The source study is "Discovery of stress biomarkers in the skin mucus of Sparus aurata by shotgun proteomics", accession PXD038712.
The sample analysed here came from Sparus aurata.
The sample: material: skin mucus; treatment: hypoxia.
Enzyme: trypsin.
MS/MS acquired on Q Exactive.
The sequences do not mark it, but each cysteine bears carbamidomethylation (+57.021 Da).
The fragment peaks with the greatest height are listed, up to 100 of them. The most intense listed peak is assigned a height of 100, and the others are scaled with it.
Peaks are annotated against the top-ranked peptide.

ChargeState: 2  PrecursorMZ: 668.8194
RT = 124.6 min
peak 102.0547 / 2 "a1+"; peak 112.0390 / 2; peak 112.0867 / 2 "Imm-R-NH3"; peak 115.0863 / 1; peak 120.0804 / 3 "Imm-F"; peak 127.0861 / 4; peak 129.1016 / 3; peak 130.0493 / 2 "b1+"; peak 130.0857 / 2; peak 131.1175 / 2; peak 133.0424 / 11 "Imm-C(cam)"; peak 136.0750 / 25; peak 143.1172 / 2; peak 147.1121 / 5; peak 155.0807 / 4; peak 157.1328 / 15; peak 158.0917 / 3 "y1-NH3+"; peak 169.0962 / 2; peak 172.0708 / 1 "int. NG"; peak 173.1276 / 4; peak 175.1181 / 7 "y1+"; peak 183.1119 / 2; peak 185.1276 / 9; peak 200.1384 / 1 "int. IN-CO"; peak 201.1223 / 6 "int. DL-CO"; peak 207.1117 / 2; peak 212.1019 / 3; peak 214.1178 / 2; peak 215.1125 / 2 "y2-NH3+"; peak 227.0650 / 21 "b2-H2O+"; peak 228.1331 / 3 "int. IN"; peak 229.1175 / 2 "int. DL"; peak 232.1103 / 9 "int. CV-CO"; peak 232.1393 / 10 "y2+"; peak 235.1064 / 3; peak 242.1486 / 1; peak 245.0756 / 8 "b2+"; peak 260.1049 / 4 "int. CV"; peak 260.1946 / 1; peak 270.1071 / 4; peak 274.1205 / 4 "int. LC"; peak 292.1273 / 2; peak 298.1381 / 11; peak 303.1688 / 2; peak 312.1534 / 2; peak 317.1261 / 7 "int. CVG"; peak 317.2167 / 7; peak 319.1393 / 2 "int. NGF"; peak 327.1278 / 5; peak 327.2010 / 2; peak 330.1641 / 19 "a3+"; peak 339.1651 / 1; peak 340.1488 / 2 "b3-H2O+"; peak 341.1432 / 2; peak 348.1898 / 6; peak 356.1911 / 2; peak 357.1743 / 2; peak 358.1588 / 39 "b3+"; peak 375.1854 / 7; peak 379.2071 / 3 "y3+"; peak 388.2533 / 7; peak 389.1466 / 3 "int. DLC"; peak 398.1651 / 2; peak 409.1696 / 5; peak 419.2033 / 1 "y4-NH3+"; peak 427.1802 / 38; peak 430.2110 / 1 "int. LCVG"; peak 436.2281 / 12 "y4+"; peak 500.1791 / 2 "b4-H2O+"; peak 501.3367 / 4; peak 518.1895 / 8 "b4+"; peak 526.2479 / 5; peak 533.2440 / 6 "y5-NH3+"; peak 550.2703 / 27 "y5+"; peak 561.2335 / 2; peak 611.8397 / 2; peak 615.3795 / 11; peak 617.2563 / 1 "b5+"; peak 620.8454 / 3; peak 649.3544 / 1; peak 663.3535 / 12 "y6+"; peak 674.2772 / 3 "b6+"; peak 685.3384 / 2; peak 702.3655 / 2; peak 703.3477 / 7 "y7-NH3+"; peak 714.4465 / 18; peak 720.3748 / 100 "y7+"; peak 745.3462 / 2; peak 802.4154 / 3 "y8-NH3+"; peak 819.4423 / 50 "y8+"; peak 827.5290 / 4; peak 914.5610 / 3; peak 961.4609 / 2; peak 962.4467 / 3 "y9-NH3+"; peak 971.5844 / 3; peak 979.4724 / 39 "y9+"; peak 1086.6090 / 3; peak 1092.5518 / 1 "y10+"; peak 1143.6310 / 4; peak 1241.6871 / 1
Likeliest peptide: (+42.01)-SDLCVGINGFGR
Posterior probability: 0.99
Elemental formula: C56H89N17O19S
Theoretical neutral mass: 1335.6241 Da
Matched intensity: 63%
Protein: Glyceraldehyde-3-phosphate dehydrogenase (GAPDHS, A0A671WFH9)
Protein positions: 2-13
Species: Sparus aurata
Stretches of unproven order: none